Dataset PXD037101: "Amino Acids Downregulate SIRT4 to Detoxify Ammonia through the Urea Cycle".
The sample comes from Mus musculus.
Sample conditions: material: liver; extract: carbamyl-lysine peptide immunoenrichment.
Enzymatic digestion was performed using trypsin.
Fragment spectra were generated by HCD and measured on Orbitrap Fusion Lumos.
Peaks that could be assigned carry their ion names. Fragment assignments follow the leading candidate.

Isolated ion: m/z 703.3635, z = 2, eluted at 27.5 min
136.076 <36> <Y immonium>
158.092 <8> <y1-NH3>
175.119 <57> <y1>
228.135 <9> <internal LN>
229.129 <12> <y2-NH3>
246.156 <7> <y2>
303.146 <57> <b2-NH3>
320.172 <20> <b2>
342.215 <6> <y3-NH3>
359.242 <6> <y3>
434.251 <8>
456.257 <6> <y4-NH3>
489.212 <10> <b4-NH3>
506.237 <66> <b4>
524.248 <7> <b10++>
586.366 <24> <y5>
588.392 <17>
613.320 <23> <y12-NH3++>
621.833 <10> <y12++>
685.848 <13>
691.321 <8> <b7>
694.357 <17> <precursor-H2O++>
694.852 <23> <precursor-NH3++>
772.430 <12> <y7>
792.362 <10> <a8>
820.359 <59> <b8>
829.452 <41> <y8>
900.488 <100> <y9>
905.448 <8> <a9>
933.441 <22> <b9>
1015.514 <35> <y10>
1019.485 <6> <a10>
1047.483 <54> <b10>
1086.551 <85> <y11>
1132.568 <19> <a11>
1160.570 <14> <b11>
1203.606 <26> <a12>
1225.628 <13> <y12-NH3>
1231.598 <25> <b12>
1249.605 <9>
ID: YRADAGGELNLAR, probability 99%
PTMs: none; Precursor error: +1.0 ppm; Cleavages seen: 12 of 12; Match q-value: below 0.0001; Protein: Acyl-coenzyme A thioesterase 2, mitochondrial (Acot2, Q9QYR9); Location: 93-105; Species: Mus musculus; Neutral mass: 1404.712 Da; Residues the ladder does not order: none